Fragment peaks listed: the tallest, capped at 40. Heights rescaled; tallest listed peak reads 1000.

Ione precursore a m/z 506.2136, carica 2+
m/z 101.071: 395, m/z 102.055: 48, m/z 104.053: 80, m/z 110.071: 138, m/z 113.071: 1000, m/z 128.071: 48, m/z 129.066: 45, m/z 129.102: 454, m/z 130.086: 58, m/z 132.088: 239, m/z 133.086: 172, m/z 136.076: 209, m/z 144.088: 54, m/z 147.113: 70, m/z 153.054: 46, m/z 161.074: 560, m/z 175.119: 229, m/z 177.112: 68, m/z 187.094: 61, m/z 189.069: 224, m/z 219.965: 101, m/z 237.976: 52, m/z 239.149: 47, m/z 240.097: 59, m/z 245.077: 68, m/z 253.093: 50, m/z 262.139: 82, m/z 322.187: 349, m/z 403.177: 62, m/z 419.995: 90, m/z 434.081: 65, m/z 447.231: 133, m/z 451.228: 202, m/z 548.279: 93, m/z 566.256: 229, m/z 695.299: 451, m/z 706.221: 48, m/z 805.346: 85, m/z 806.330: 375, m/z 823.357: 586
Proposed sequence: GMQEDEFR
Conf.: very strong, 99%
Calculated mass: 1010.4127 Da
Error: -0.1 ppm
Intensity explained: 53%
Bond coverage: 6 of 7
From protein: Serine hydroxymethyltransferase (glyA, P77962)
Residues: 373-380
Residues the ladder does not order: G1-M2
Peak identities:
m/z 101.071: 395 <imm(Q)>, m/z 102.055: 48 <imm(E)>, m/z 104.053: 80 <imm(M)>, m/z 110.071: 138 <n/a>, m/z 113.071: 1000 <n/a>, m/z 128.071: 48 <n/a>, m/z 129.066: 45 <n/a>, m/z 129.102: 454 <n/a>, m/z 130.086: 58 <n/a>, m/z 132.088: 239 <n/a>, m/z 133.086: 172 <n/a>, m/z 136.076: 209 <n/a>, m/z 144.088: 54 <n/a>, m/z 147.113: 70 <n/a>, m/z 153.054: 46 <n/a>, m/z 161.074: 560 <a2>, m/z 175.119: 229 <y1>, m/z 177.112: 68 <n/a>, m/z 187.094: 61 <n/a>, m/z 189.069: 224 <b2>, m/z 219.965: 101 <n/a>, m/z 237.976: 52 <n/a>, m/z 239.149: 47 <n/a>, m/z 240.097: 59 <n/a>, m/z 245.077: 68 <int. ED>, m/z 253.093: 50 <n/a>, m/z 262.139: 82 <n/a>, m/z 322.187: 349 <y2>, m/z 403.177: 62 <y6-H2O(2+)>, m/z 419.995: 90 <n/a>, m/z 434.081: 65 <n/a>, m/z 447.231: 133 <n/a>, m/z 451.228: 202 <y3>, m/z 548.279: 93 <n/a>, m/z 566.256: 229 <y4>, m/z 695.299: 451 <y5>, m/z 706.221: 48 <n/a>, m/z 805.346: 85 <y6-H2O>, m/z 806.330: 375 <y6-NH3>, m/z 823.357: 586 <y6>

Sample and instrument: Origin (species): Synechocystis sp. PCC 6803. Experimental condition: strain: PCC 6803 wild type; material: cells; genotype: wild type carrying rhamnose-inducible FLAG-tagged protein plasmid; medium: CD medium, high-density cultivation; time: 24 h after rhamnose induction; extract: anti-FLAG co-immunoprecipitation eluate. The proteins were cleaved with trypsin. Acquisition was done on Q Exactive HF. Multiply charged fragments may be listed at their singly charged m/z, since the data were charge-deconvoluted.